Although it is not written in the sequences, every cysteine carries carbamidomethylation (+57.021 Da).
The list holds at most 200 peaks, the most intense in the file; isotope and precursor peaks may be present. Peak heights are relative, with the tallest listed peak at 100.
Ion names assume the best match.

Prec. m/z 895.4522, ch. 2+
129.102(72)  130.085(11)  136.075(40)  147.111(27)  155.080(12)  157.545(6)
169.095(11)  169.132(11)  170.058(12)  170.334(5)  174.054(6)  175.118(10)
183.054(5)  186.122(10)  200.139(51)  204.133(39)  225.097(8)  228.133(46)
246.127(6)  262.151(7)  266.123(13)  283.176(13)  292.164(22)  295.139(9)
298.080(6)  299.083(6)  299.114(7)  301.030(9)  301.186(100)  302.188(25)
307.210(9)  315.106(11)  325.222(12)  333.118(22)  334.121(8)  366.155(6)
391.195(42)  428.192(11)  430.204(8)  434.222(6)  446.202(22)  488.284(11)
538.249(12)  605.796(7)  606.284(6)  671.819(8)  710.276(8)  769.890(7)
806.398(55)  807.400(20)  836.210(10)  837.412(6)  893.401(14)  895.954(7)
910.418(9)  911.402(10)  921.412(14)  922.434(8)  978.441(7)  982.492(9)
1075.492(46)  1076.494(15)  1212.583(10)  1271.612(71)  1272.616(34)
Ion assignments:
mz,ion
1271.612,y12
806.398,y7
200.139,a2
1075.492,y10
228.133,b2
391.195,b3
136.075,immonium Y
1272.616,y12 isotope
807.400,y7 isotope
1076.494,y10 isotope
921.412,y8
538.249,y10^2
325.222,int. KPV
488.284,int. YKPV
175.118,y1
978.441,y9
262.151,y2
First choice: NLYKPVPGN[Deamidated]GAMWVSR
Probability correct: 98%
Formula: C81H124N22O22S; Precursor mass error: -4.6 ppm; From protein: Thiamine thiazole synthase (thi4, A0A0K2G8T3); Taxon: Nitrospira moscoviensis; Observed mass: 1788.890 Da

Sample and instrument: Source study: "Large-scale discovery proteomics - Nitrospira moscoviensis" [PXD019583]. Sample organism: Nitrospira moscoviensis. Conditions of this sample: run type: fraction series; strain: M-1; genome: NZ_CP011801.1; material: cells; medium: NOB mineral salts medium with nitrite; setting: membrane bioreactor, steady state; extract: soluble protein fraction, high pH reversed-phase fractionated; fraction: high pH fraction 6. Enzyme used for proteolysis: trypsin. Note that the instrument was Q Exactive.